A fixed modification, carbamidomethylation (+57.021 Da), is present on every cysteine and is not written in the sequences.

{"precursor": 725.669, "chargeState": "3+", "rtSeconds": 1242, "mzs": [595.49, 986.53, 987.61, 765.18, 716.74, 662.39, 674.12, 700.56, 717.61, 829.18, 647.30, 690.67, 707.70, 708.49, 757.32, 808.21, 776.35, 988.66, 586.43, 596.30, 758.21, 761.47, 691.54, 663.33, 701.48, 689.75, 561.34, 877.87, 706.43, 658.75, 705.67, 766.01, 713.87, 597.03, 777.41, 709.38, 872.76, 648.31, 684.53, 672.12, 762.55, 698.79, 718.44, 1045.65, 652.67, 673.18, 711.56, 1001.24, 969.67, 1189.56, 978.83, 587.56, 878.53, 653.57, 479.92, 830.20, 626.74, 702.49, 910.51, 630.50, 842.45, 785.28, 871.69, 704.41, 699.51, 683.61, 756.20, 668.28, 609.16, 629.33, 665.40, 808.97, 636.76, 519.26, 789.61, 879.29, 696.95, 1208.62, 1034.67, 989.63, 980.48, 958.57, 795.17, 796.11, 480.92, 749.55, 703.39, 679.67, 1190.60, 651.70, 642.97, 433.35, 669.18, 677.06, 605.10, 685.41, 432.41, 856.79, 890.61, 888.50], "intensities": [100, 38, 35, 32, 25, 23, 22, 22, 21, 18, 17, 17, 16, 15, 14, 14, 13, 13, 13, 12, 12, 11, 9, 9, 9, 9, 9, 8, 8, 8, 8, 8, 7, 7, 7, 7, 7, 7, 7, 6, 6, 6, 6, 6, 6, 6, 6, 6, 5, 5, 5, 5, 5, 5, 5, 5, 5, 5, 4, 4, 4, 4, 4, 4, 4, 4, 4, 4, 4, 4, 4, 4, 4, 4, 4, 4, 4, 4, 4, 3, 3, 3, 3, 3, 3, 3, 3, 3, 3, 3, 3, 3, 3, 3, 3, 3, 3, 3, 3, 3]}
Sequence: SNPGYQEPIPDSEVTEQER, 0.99
Modified residues: none | Chemical formula: C91H139N25O37 | Calculated monoisotopic mass: 2173.9764 Da | Bond coverage: 8 of 18 | Protein: Alba_-_putative (LINF_340031800, A0A6L0XNY9) | Species: Leishmania infantum | Measured neutral mass: 2173.985 Da
Annotation: 519.26 = b5+, 561.34 = y4+, 586.43 = y10-H2O++, 595.49 = y10++, 629.33 = b6-H2O+, 647.30 = b6+, 648.31 = b6+ isotope, 662.39 = y5+, 663.33 = y5+ isotope, 700.56 = y12++, 757.32 = b14++, 761.47 = y6+, 762.55 = y6+ isotope, 765.18 = y13++, 776.35 = b7+, 777.41 = b7+ isotope, 808.21 = b15++, 829.18 = y14++, 910.51 = y15++, 986.53 = b9+, 1189.56 = y10+, 1190.60 = y10+ isotope

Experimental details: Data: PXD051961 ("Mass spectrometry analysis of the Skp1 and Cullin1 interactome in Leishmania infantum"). Species: Leishmania infantum. The sample: material: promastigote cells; genotype: 3xmyc-mCherry::CUL1 tagged; treatment: anti-myc pull-down, bait CUL1; extract: anti-myc immunoprecipitate, on-bead tryptic digest. Protease for the digest: trypsin. Measured on LTQ Orbitrap Velos (CID). Fragment masses are of low resolution, good to about 0.5 m/z.